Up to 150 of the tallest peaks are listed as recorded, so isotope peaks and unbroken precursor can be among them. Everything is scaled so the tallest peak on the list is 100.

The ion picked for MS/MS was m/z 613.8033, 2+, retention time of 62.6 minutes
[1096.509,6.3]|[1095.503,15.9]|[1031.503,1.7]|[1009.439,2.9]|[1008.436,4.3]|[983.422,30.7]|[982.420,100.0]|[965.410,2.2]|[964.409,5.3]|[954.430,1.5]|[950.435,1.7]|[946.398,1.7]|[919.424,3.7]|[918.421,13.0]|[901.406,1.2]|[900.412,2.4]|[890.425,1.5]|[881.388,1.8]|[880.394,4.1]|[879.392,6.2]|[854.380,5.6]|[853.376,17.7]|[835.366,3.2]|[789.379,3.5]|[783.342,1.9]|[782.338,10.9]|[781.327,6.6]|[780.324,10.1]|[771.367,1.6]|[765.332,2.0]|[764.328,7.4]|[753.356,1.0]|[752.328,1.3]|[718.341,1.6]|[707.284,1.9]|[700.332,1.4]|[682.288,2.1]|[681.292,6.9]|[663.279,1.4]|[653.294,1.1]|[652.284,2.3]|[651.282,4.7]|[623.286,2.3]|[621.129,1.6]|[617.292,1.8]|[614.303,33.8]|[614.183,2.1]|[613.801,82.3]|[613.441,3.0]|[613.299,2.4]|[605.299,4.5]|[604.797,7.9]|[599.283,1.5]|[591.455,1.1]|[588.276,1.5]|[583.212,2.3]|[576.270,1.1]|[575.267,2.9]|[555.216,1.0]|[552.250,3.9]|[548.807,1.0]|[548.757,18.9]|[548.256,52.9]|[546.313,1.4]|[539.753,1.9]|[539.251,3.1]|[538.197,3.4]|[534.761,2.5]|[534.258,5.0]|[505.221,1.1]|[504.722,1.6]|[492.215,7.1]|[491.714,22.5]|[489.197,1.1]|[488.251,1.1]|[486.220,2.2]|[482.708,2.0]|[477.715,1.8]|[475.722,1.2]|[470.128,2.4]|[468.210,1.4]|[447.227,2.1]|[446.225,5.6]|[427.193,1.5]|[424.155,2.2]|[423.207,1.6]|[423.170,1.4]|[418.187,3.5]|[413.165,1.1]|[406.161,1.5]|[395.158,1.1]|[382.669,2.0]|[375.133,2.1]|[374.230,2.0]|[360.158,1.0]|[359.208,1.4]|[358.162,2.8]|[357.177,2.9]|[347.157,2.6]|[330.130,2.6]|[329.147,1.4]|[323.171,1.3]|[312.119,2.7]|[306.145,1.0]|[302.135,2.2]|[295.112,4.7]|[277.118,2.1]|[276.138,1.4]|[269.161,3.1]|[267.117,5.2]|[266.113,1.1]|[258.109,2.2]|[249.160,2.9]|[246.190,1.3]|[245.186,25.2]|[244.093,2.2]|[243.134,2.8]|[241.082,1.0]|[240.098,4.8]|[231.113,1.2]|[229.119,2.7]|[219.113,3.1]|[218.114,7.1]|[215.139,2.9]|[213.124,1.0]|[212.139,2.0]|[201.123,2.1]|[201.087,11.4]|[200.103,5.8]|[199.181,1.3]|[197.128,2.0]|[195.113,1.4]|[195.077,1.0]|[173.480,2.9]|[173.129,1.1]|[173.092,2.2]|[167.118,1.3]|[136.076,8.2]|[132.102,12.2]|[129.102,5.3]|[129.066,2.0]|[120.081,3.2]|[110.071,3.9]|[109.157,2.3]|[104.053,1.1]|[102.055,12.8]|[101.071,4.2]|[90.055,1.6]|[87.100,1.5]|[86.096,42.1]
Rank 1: KM(ox)FEETAELL, confident
Modified residues: oxidation on M2; Formula: C54H87N11O19S; Calculated mass: 1225.5900 Da; Precursor mass error: +1.6 ppm; Matched intensity: 75%; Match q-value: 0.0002; Source protein: Centrosomal protein of 44 kDa (CEP44, Q9C0F1); Observed mass: 1225.592 Da
Fragment ions: 132.102: y1 | 245.186: y2 | 374.230: y3 | 546.313: y5 | 276.138: b2 | 423.207: b3 | 552.250: b4 | 681.292: b5 | 782.338: b6 | 853.376: b7 | 427.193: b7^2 | 982.420: b8 | 491.714: b8^2 | 1095.503: b9 | 548.256: b9^2 | 212.139: b2-CH4SO | 359.208: b3-CH4SO | 488.251: b4-CH4SO | 617.292: b5-CH4SO | 663.279: b5-H2O | 718.341: b6-CH4SO | 764.328: b6-H2O | 382.669: b6-H2O^2 | 789.379: b7-CH4SO | 835.366: b7-H2O | 418.187: b7-H2O^2 | 918.421: b8-CH4SO | 964.409: b8-H2O | 482.708: b8-H2O^2 | 1031.503: b9-CH4SO | 539.251: b9-H2O^2 | 653.294: a5 | 954.430: a8 | 604.797: p-H2O^2 | 613.801: p^2 | 173.092: internal TA | 201.087: internal AE | 215.139: internal EL-CO | 243.134: internal EL | 267.117: internal M(ox)F-CO | 277.118: internal FE | 295.112: internal M(ox)F | 302.135: internal ETA | 406.161: internal FEE | 424.155: internal M(ox)FE | 86.096: imm. L/I | 102.055: imm. E | 104.053: imm. M | 120.081: imm. F | 87.100: imm. L/I+i | 246.190: y2+i | 492.215: b8^2+i | 539.753: b9-H2O^2+i | 548.757: b9^2+i | 605.299: p-H2O^2+i | 614.303: p^2+i | 765.332: b6-H2O+i | 783.342: b6+i | 854.380: b7+i | 919.424: b8-CH4SO+i | 965.410: b8-H2O+i | 983.422: b8+i | 1096.509: b9+i

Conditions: This one is from Homo sapiens. These are peptides measured without any protease digest. Mass spectrometer Orbitrap Fusion, fragmentation HCD.